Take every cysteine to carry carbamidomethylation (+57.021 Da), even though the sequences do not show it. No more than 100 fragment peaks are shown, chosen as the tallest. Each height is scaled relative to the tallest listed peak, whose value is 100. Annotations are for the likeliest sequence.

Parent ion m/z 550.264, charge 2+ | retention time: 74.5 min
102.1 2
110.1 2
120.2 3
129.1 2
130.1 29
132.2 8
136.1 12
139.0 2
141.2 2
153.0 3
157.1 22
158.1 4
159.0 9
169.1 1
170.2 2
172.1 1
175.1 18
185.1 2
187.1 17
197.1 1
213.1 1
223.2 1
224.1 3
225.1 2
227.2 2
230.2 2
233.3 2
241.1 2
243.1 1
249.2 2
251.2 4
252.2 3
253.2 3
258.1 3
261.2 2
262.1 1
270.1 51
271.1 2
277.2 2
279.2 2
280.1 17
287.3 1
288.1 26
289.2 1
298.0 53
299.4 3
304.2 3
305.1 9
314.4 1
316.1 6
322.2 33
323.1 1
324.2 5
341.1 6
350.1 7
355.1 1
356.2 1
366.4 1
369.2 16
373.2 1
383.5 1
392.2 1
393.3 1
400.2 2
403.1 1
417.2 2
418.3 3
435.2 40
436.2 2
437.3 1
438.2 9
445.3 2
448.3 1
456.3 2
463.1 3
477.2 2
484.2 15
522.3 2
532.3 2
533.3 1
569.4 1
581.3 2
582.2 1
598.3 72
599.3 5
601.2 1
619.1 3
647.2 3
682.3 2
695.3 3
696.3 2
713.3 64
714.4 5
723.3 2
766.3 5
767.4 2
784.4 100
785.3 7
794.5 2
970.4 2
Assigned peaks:
- 175.1: y_1
- 322.2: y_2
- 435.2: y_3
- 598.3: y_4
- 713.3: y_5
- 784.4: y_6
- 316.1: b_2
- 157.1: y_1-H2O
- 304.2: y_2-H2O
- 305.1: y_2-NH3
- 417.2: y_3-H2O
- 418.3: y_3-NH3
- 695.3: y_5-H2O
- 298.0: b_2-H2O
- 369.2: b_3-H2O
- 484.2: b_4-H2O
- 647.2: b_5-H2O
- 102.1: a_1
- 288.1: a_2
- 120.2: imm F
- 136.1: imm Y
- 159.0: imm W
- 436.2: y_3 isotope
- 599.3: y_4 isotope
- 714.4: y_5 isotope
- 785.3: y_6 isotope
Match: EWADYLFR (prob. 0.99)
Calculated mass: 1098.5134 Da; Share of listed intensity explained: 66%; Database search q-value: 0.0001; Observed mass: 1098.513 Da; Order not fixed by the main ion series: E1-W2

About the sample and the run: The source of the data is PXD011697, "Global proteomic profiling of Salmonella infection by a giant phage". The material is from Salmonella phage SPN3US. The sample: material: cells; medium: M9CA medium with glucose. The protein sample was treated with trypsin for digestion. Source instrument: Orbitrap Fusion Lumos. Expect fragment mass errors of up to 0.5 m/z.